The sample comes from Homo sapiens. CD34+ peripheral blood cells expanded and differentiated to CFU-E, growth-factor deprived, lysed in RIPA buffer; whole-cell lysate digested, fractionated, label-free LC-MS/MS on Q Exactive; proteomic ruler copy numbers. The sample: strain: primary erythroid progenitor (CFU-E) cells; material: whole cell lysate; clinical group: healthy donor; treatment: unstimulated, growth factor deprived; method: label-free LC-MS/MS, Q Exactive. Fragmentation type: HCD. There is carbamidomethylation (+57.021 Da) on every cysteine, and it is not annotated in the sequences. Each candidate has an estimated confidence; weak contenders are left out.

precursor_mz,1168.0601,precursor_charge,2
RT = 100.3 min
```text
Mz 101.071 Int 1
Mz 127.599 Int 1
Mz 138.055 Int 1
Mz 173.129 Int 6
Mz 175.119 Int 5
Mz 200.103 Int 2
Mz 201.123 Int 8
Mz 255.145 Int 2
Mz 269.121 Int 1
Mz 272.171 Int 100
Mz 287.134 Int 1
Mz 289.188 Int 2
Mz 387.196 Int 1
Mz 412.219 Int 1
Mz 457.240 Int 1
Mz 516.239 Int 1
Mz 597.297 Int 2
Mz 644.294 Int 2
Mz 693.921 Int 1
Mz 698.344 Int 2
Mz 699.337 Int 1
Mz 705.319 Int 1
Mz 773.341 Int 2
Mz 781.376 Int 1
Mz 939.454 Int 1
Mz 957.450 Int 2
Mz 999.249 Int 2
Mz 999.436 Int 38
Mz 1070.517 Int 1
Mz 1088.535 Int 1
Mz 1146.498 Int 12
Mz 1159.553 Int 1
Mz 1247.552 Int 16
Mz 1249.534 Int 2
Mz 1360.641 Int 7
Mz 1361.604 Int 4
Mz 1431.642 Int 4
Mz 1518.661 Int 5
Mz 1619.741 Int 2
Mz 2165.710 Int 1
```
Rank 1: SLAQGTGTTSAITFPEEQEDPR
Certainty: secure
Alternatives: none
Modifications: none
Elemental formula: C98H155N27O39
Monoisotopic mass: 2334.0975 Da
Bond coverage: 13 of 21
Source protein: Protein PRRC1 (PRRC1, Q96M27)
Location: 179-200
Organism: Homo sapiens
Measured neutral mass: 2334.106 Da
Annotation:
101.07	Q immonium
173.13	a2+
175.12	y1+
200.10	AQ internal
201.12	b2+
255.15	y2-NH3+
272.17	y2+
287.13	QGT internal
387.20	y3+
457.24	b5+
516.24	y4+
597.30	b7-H2O+
644.29	y5+
698.34	b8-H2O+
773.34	y6+
999.44	y8+
1146.50	y9+
1247.55	y10+
1360.64	y11+
1619.74	y14+